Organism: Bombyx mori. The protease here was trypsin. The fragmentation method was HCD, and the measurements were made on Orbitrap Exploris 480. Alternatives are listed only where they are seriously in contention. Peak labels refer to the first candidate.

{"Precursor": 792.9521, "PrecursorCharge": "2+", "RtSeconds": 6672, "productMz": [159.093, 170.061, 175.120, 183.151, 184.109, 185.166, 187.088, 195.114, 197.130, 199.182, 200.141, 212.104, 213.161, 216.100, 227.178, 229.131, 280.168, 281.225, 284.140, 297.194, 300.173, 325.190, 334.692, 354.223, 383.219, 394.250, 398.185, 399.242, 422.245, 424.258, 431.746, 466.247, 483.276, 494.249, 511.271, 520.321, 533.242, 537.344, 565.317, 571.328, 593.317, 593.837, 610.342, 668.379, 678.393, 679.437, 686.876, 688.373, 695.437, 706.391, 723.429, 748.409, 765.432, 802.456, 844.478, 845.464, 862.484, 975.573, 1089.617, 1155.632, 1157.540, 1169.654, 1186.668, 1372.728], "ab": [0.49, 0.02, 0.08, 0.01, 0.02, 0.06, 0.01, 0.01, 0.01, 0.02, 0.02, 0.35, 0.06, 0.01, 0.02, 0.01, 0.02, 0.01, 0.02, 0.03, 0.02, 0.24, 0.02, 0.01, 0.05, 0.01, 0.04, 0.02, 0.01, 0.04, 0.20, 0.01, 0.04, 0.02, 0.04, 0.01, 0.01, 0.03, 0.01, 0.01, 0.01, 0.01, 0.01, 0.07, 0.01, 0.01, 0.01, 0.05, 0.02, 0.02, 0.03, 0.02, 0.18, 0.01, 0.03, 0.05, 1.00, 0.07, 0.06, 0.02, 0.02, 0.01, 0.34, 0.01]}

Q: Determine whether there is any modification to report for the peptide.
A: No modifications to list.

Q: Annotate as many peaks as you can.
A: imm W = 159.093, y1 = 175.120, internal-PN-CO = 184.109, a2 = 185.166, internal-PP = 195.114, internal-PN = 212.104, b2 = 213.161, internal-WP = 284.140, internal-LW = 300.173, internal-PNL = 325.190, y7²⁺ = 383.219, internal-WPN = 398.185, b3 = 399.242, internal-PNLP = 422.245, y8²⁺ = 431.746, internal-LWPN = 511.271, y5 = 571.328, b5-NH3 = 593.317, y11²⁺ = 593.837, b5 = 610.342, y6 = 668.379, y12²⁺ = 686.876, b6-NH3 = 706.391, b6 = 723.429, y7-NH3 = 748.409, y7 = 765.432, y8-H2O = 844.478, y8-NH3 = 845.464, y8 = 862.484, y9 = 975.573, y10 = 1089.617, y11 = 1186.668

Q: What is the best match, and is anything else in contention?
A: VLWPNLPPPPALDR
Certainty: secure

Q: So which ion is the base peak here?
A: At m/z 862.484 the ion is y8, which denotes the last 8 residues (PPPPALDR), charge 1+.